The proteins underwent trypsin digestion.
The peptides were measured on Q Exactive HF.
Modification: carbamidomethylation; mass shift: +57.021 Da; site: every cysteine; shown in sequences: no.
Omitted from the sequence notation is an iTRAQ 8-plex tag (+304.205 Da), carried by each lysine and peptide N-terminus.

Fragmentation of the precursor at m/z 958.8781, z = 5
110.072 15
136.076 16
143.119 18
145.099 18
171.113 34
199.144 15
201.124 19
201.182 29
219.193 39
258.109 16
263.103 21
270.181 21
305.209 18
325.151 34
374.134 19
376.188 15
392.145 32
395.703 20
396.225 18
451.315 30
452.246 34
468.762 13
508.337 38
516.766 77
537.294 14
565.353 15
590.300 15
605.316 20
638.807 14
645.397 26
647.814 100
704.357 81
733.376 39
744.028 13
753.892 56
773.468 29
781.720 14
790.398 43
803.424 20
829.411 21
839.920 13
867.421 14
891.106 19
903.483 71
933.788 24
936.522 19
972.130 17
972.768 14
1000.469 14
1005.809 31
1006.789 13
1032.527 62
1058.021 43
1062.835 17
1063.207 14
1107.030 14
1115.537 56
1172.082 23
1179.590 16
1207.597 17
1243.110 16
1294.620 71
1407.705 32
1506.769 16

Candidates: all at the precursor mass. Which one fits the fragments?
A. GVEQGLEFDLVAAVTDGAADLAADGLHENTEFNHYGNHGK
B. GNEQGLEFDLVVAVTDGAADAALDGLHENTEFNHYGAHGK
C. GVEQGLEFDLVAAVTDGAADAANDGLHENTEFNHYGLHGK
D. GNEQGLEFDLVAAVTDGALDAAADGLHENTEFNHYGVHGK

Answer: B (GNEQGLEFDLVVAVTDGAADAALDGLHENTEFNHYGAHGK). Compare the matched b and y ions: 4 for A, 29 for B, 3 for C and 12 for D.

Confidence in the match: confident
Interpreted peaks:
H immonium 110.072
Y immonium 136.076
int(GL-CO) 143.119
int(GL) 171.113
int(VV) 199.144
int(VT) 201.124
int(EQ) 258.109
int(FD) 263.103
int(VVA) 270.181
int(EFD-H2O) 374.134
int(FDL) 376.188
int(EFD) 392.145
y1 451.315
y6²⁺ 468.762
y2 508.337
y7²⁺ 537.294
b3 605.316
y3 645.397
b4 733.376
y17³⁺ 744.028
y5 773.468
y18³⁺ 781.720
b5 790.398
y12²⁺ 839.920
y21³⁺ 867.421
y22³⁺ 891.106
b6 903.483
y24³⁺ 933.788
y6 936.522
y25³⁺ 972.130
y26³⁺ 1005.809
b7 1032.527
y16²⁺ 1058.021
y17-NH3²⁺ 1107.030
y17²⁺ 1115.537
y18²⁺ 1172.082
b8 1179.590
y19²⁺ 1207.597
y20²⁺ 1243.110
b9 1294.620
b10 1407.705
b11 1506.769